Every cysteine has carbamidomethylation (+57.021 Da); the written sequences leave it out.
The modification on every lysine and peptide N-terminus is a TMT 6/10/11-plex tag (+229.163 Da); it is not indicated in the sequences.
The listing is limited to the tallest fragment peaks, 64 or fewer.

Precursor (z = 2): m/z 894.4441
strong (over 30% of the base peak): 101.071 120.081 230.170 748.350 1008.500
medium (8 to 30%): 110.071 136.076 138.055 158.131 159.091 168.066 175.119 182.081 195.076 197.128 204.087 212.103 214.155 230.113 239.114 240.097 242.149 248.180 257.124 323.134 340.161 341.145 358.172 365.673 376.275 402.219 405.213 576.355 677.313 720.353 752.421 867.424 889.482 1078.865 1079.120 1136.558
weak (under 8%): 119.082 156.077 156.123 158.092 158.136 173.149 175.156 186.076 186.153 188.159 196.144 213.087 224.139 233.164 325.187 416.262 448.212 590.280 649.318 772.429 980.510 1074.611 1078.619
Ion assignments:
y1 182.08
b2 402.22
b4 590.28
b5 677.31
b6 748.35
b8 1008.50
b9 1136.56
y3-H2O 405.21
a5 649.32
a6 720.35
a8 980.51
int QTQ-H2O 340.16
int QTQ 358.17
immonium Q 101.07
immonium F 120.08
immonium Y 136.08
cleaved tag 230.17
Top candidate: GDMGSAFIQTQQLY (very high)
Precursor error: -1.5 ppm | Intensity explained: 47% | Bonds covered: 7 of 13 | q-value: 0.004 | Taxon: Oreochromis niloticus | Observed mass: 1786.874 Da

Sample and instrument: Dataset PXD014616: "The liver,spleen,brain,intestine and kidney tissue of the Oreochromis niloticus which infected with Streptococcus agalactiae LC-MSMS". In terms of species, the sample is from Oreochromis niloticus niloticus. Conditions of this sample: fraction: 10. Cleaved with trypsin. Setup: Q Exactive, HCD.